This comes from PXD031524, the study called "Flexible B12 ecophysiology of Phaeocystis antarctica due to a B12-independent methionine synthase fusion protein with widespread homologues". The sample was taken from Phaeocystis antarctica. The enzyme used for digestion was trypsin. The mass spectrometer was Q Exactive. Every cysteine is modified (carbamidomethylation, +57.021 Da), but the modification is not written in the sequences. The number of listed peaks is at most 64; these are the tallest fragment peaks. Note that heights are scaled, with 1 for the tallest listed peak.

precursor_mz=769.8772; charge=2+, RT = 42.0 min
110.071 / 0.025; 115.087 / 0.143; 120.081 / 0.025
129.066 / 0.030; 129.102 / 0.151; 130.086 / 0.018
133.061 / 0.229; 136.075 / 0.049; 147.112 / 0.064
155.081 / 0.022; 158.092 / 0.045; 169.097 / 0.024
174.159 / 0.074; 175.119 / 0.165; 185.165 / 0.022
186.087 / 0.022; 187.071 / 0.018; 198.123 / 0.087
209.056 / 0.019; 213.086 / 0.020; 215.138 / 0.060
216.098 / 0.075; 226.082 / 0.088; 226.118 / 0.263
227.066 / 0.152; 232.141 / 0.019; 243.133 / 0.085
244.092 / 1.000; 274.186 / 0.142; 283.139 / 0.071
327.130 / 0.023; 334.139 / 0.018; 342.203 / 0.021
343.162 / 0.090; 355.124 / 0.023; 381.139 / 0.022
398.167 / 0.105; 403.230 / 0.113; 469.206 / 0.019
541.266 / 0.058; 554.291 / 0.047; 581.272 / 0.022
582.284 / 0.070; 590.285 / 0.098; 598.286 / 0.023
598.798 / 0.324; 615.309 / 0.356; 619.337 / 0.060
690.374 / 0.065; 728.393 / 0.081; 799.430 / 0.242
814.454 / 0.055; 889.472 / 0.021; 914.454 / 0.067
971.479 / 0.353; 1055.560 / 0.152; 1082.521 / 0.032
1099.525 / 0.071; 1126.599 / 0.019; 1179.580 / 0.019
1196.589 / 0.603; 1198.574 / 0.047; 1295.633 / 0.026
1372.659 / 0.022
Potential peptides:
- DQVPQGDALPDEVR	99%
PTMs: none | Monoisotopic mass: 1537.7372 Da | Precursor error: +1.7 ppm | Matched intensity: 72% | Taxon: Phaeocystis antarctica | Cleavage: one end was not made by the enzyme | Order not shown by the fragments: D1-Q2, P4-Q5, P10-D11
Peak labels:
158.09	y1-NH3
175.12	y1
186.09	int QG
187.07	int DA
198.12	int PQ-CO
213.09	int PD
216.10	a2
226.08	b2-H2O
226.12	int PQ
227.07	b2-NH3
244.09	b2
274.19	y2
283.14	int PQG
343.16	b3
398.17	int PQGD
403.23	y3
469.21	int PQGDA
541.27	y10-H2O^2
582.28	int PQGDAL
590.29	y11-NH3^2
598.29	y5-NH3
598.80	y11^2
615.31	y5
728.39	y6
799.43	y7
914.45	y8
971.48	y9
1196.59	y11